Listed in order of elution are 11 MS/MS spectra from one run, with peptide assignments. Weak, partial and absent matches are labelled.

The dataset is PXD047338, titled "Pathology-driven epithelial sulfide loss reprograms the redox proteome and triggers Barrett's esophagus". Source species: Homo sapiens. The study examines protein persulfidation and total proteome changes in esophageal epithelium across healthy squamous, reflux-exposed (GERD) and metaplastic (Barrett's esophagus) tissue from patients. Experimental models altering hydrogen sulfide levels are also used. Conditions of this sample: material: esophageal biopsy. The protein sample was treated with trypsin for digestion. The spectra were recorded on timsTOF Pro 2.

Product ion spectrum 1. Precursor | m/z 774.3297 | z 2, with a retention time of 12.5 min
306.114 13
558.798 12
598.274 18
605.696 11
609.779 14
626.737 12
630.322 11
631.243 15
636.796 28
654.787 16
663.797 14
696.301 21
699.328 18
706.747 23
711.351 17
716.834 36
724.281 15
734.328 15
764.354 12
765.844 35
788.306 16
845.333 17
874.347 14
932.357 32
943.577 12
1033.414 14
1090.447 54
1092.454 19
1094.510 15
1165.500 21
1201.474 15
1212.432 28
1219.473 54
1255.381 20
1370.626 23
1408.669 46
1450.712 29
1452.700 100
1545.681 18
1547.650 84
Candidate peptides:
* GTAVEGTSGM(diox)EM(ox)TTK, very low
Labelled peaks:
598.274  b7-H2O
788.306  y6
845.333  y7
932.357  y8
1033.414  y9
1090.447  y10
1201.474  y11-H2O
1219.473  y11
1547.650  parent

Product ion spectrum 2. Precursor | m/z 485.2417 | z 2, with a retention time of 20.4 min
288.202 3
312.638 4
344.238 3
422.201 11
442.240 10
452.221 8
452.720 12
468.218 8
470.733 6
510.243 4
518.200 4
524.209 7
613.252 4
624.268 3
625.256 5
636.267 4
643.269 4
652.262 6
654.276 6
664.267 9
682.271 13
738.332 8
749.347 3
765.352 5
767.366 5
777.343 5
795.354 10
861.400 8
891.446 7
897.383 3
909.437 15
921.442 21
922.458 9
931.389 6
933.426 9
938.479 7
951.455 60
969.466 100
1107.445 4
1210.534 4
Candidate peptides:
* GRLDSELR plus an aluminium ion in place of three protons (+23.958 Da), site not determined, fairly high
Labelled peaks:
288.202  y2
442.240  b4
625.256  y5-H2O
654.276  a6
664.267  b6-H2O
682.271  b6
738.332  y6-H2O
777.343  b7-H2O
795.354  b7
969.466  parent

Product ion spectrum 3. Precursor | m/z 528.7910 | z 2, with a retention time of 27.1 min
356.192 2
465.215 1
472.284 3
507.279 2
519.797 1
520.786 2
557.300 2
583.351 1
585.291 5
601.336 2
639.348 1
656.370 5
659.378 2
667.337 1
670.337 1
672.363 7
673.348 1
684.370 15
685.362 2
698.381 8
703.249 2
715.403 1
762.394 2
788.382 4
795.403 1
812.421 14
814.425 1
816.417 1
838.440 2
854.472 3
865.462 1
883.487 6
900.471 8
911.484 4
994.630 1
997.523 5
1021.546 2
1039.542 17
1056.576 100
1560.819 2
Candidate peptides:
* RLDAEVPTR, high
Precursor mass error: -4.6 ppm
Matched intensity: 62%
Cleavage: one end was not made by the enzyme
Order taken from the database: L2-D3, P7-R9
Labelled peaks:
356.192  y3-NH3
472.284  y4
519.797  parent-H2O++
557.300  a5
585.291  b5
601.336  y5
656.370  a6
667.337  b6-NH3
672.363  y6
684.370  b6
900.471  y8
1056.576  parent

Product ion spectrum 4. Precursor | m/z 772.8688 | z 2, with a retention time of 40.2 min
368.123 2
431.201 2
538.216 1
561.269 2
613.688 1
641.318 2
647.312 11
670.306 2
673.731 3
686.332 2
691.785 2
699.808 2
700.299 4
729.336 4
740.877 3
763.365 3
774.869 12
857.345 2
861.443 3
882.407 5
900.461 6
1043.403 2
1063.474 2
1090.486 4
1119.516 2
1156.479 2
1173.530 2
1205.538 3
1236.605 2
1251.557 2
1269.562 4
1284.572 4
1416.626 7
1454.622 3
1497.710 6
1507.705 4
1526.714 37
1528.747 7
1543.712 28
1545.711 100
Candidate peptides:
* KNPDSQYGELIEK and an aluminium ion in place of three protons (+23.958 Da), position not fixed by the fragments, low
Labelled peaks:
670.306  b6
699.808  b12++
700.299  y12-NH3++
1043.403  b9
1090.486  y9
1156.479  b10
1205.538  y10
1251.557  b11-H2O
1269.562  b11
1284.572  y11-H2O
1416.626  y12

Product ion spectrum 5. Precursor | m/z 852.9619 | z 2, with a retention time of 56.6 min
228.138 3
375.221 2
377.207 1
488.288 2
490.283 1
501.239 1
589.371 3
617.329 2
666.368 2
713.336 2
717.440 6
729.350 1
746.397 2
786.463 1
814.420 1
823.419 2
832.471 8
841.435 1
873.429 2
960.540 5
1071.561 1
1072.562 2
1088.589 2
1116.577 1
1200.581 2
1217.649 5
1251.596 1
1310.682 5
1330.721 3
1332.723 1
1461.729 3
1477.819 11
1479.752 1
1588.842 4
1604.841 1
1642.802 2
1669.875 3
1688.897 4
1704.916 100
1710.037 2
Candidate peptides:
* VQFLEQQN(deam)KVLETK, fairly high
Precursor mass error: -0.1 ppm
Matched intensity: 76%
Order taken from the database: V1-Q2, E12-K14
Labelled peaks:
228.138  b2
377.207  y3
488.288  b4
490.283  y4
617.329  b5
717.440  y6
832.471  y7
960.540  y8
1071.561  y9-NH3
1088.589  y9
1116.577  b9
1217.649  y10
1330.721  y11
1477.819  y12
1588.842  y13-NH3
1704.916  parent

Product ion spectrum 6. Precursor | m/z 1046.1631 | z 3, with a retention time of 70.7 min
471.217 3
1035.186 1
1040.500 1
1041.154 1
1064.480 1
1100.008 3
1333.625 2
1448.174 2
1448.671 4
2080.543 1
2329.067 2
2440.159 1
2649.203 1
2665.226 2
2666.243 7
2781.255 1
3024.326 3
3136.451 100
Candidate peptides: no reliable match

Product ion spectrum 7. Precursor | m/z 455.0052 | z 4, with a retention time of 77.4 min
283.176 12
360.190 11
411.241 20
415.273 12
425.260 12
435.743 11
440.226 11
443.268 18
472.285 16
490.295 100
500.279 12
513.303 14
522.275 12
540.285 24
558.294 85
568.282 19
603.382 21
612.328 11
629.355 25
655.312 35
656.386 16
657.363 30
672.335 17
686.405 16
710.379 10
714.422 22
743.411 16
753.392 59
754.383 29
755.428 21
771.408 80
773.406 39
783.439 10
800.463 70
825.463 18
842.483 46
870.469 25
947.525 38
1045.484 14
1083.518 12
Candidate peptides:
* RKGTDVNVFNT(-h2o)ILTTR, fairly high
Precursor mass error: -2.1 ppm
Matched intensity: 69%
Order taken from the database: R1-T4, L13-R16
Labelled peaks:
360.190  y3-NH3
415.273  a4
425.260  b4-H2O
435.743  b8++
443.268  b4
472.285  y4-H2O
490.295  y4
500.279  b9-H2O++
540.285  b5-H2O
558.294  b5
603.382  y5
657.363  b6
686.405  y6
743.411  a7
753.392  b7-H2O
754.383  b7-NH3
771.408  b7
783.439  y7-NH3
800.463  y7
842.483  a8
870.469  b8
947.525  y8

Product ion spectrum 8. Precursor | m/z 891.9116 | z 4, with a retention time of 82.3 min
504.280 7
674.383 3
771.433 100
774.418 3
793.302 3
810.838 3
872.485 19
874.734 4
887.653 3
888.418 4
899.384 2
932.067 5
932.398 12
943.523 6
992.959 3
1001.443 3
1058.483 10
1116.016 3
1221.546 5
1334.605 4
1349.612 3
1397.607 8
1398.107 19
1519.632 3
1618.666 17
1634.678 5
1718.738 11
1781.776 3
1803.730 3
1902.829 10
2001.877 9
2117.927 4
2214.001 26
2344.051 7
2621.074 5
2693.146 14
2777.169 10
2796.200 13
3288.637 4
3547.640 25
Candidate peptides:
* NHEEEM(ox)KEFSNQVVGQVNVEM(diox)DATPGIDLTR, very low
Labelled peaks:
504.280  y4
674.383  y6
771.433  y7
872.485  y8
887.653  parent-NH3++++
932.067  b24+++
932.398  b24+++ iso1
943.523  y9
1001.443  b17++
1058.483  b18++
1397.607  b24++
1398.107  b24++ iso1
1519.632  b12
1618.666  b13
1902.829  b16
2001.877  b17
2344.051  b20
2693.146  b23
2777.169  b24-NH3

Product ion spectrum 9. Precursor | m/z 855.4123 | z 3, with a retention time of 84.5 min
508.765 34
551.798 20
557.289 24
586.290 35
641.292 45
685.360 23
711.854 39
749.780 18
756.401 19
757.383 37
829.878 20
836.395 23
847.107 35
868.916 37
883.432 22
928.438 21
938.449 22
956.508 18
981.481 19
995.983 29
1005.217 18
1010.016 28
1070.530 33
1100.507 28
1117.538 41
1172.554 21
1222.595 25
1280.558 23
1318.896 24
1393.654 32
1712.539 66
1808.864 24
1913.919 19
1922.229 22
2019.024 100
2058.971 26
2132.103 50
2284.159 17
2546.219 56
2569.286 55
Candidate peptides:
* AKELDPTNM(ox)TYITN(deam)QAAVYFEK, very low
* AKELDPTNM(ox)TYITNQAAVYFEK via the M+1 peak, very low
* AKELDPTNM(ox)TYITNQ(deam)AAVYFEK, very low
Labelled peaks, taking the likeliest candidate:
557.289  b5
586.290  y4
685.360  y5
756.401  y6
938.449  y8-NH3
981.481  b18-NH3++
995.983  y17-NH3++
1070.530  y9
1100.507  b10-NH3
1117.538  b10
1280.558  b11
1393.654  b12
1808.864  b16
2058.971  y18-CH4SO

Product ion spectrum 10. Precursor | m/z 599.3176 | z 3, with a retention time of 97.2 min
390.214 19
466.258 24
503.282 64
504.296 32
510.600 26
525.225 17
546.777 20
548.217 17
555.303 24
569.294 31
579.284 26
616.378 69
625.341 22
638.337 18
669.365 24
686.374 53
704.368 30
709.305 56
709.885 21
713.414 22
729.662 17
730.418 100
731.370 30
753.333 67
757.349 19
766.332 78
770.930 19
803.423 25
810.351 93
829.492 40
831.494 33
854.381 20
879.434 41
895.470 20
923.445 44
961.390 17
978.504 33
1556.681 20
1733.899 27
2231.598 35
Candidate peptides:
* TKGVDEVTIVNILTNR and an aluminium ion in place of three protons (+23.958 Da), position not fixed by the fragments, low
Labelled peaks:
390.214  y3
616.378  y5
638.337  b12-H2O++
730.418  y6
753.333  b7
829.492  y7
854.381  b8

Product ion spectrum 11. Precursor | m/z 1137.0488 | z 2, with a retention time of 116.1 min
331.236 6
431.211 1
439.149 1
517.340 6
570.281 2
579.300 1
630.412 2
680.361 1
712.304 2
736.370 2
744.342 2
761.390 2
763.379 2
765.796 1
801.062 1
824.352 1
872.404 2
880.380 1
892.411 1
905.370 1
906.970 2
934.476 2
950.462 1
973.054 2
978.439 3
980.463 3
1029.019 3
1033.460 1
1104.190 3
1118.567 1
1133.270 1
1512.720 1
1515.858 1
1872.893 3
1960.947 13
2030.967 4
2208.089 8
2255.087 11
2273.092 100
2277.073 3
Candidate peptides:
* EIASTLM(ox)ESEM(diox)MEILSVLAK, very low
* EIASTLM(ox)ESEMM(diox)EILSVLAK, very low
Labelled peaks, taking the likeliest candidate:
331.236  y3
517.340  y5
630.412  y6
978.439  b9
980.463  y17++
1872.893  y16
2030.967  y18
2273.092  parent